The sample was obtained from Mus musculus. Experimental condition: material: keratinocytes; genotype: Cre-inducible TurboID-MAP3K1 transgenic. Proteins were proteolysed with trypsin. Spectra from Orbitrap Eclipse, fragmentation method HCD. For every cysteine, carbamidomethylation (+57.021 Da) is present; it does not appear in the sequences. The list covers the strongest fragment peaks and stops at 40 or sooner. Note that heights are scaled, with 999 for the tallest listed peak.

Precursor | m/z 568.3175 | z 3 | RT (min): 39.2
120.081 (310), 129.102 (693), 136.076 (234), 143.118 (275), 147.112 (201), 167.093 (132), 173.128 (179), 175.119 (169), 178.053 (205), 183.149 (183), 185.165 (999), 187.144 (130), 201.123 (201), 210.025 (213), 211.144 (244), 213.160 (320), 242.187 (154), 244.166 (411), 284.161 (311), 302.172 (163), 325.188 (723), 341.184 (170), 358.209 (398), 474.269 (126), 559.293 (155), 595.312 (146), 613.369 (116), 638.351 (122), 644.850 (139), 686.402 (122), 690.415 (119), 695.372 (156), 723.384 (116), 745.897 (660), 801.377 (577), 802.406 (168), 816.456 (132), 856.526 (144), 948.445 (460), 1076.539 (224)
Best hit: VITTVLKFPDDQAQK [very strong]
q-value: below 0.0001
Source protein: Golgin subfamily A member 4 (Golga4, Q91VW5)
Protein positions: 2207-2221
Taxon: Mus musculus
Precursor neutral mass: 1701.931 Da
Order taken from the database: V1-I2, P9-D11, Q12-Q14
Assigned peaks:
147.112 y1
474.269 y4
801.377 y7
948.445 y8
1076.539 y9
595.312 y10++
644.850 y11++
695.372 y12++
745.897 y13++
213.160 b2
129.102 y1-H2O
185.165 a2
173.128 TV-CO internal
201.123 TV internal
242.187 LK internal
284.161 TTV-H2O internal
302.172 TTV internal
120.081 imm(F)